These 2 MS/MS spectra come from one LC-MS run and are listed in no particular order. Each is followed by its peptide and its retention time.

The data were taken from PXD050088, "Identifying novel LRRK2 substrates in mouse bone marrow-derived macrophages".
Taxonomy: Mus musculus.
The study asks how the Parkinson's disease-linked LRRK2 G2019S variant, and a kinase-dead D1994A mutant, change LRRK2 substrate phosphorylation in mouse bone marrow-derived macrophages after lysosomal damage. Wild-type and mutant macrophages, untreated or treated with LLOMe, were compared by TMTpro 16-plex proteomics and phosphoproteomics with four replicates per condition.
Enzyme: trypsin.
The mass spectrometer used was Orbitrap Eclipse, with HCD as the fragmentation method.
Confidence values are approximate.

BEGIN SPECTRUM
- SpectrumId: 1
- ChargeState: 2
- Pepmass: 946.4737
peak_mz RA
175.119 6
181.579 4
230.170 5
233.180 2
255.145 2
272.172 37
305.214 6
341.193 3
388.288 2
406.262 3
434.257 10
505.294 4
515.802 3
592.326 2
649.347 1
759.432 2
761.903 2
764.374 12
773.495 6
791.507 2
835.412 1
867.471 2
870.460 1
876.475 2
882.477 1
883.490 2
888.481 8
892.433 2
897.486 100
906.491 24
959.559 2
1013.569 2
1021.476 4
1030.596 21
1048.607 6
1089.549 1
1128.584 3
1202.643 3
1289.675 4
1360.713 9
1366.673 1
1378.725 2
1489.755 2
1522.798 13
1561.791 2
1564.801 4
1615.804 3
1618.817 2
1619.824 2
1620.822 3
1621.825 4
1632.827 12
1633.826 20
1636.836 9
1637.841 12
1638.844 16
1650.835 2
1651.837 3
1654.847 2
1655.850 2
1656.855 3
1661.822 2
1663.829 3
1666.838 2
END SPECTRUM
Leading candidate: (tmtpro)-EASGDAGEK(tmtpro)S(ph)PR
Match confidence: confident
Peak annotations: parent-H3PO4++ (897.486) | y2 (272.172) | y7-H3PO4 (1030.596) | b10-H3PO4 (1522.798) | b5 (764.374) | b1 (434.257) | y11-H3PO4 (1360.713) | y1 (175.119) | intact tag (305.214) | y4-H3PO4 (773.495) | y10-H3PO4 (1289.675) | b8 (1021.476) | b2 (505.294) | y7-H3PO4++ (515.802) | y9-H3PO4 (1202.643) | a1 (406.262) | y3-H3PO4 (341.193) | b3 (592.326) | y6-H3PO4 (959.559) | y2-NH3 (255.145) | b10-H3PO4++ (761.903) | b7 (892.433) | b4 (649.347) | b6 (835.412)
Retention time: 27.0 min

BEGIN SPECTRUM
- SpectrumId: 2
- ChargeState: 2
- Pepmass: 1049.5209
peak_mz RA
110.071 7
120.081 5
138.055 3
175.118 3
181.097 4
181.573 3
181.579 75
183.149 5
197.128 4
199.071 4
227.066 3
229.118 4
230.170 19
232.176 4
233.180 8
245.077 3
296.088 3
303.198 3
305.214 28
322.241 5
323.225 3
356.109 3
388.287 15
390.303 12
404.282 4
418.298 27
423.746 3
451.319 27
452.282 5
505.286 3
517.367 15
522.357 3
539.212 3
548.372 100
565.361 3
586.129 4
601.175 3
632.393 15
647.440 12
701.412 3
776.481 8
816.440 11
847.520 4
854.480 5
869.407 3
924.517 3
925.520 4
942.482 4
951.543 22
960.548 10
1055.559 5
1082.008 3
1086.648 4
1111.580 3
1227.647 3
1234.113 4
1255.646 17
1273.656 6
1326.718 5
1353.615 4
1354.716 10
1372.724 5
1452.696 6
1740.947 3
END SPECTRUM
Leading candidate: (tmtpro)-LVDS(ph)DGS(ph)LAEVPK(tmtpro)
Match confidence: confident
Peak annotations: y2 (548.372) | intact tag (305.214) | y1 (451.319) | b1 (418.298) | b3 (632.393) | b2 (517.367) | a1 (390.303) | y3 (647.440) | b5-H3PO4 (816.440) | y4 (776.481) | b11-H3PO4 (1452.696) | y5 (847.520) | internal-EV (229.118) | b10-H3PO4 (1353.615) | y8-H3PO4 (1086.648) | internal-VP (197.128) | b4-H3PO4 (701.412)
Retention time: 133.0 min